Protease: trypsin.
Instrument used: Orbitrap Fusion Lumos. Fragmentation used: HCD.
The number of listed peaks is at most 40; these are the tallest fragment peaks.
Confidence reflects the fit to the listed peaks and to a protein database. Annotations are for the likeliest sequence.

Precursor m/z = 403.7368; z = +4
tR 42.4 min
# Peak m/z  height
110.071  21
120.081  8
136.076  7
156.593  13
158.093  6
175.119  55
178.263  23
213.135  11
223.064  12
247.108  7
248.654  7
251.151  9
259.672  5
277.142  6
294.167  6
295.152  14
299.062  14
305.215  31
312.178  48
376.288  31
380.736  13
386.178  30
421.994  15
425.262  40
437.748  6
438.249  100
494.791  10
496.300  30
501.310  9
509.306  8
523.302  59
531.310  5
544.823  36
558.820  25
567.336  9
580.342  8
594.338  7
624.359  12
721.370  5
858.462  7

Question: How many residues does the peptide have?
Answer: 12 residues.

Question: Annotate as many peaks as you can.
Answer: y1+ +R at 175.119; y2+ +H at 312.178; y2++ at 156.593; y3+ +L at 425.262; y3++ at 213.135; y4+ +A at 496.300; y4++ at 248.654; y5+ +A at 567.336; y6+ +G at 624.359; b2++ +(+304.21)-GR at 259.672; b4++ +LE at 380.736; b5++ +D at 438.249; b6++ +L at 494.791; b7++ +G at 523.302; b8++ +A at 558.820; b9++ +A at 594.338; y1-NH3+ at 158.093; y2-H2O+ at 294.167; y2-NH3+ at 295.152; b2-NH3+ at 501.310; b5-NH3+ at 858.462; int(LH) at 251.151; Imm-H at 110.071; intact tag at 305.215

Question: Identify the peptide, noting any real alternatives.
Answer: (+304.21)-GRLEDLGAALHR - confident, 99%

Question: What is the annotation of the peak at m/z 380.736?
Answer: The m/z 380.736 peak is b4++, meaning the first 4 residues (GRLE), charge 2+.

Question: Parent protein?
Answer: Inactive ADP-ribosyltransferase ARH2 (Adprhl1, Q8BGK2), residues 336 to 347.

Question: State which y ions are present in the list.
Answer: y1, y2, y3, y4, y5 and y6.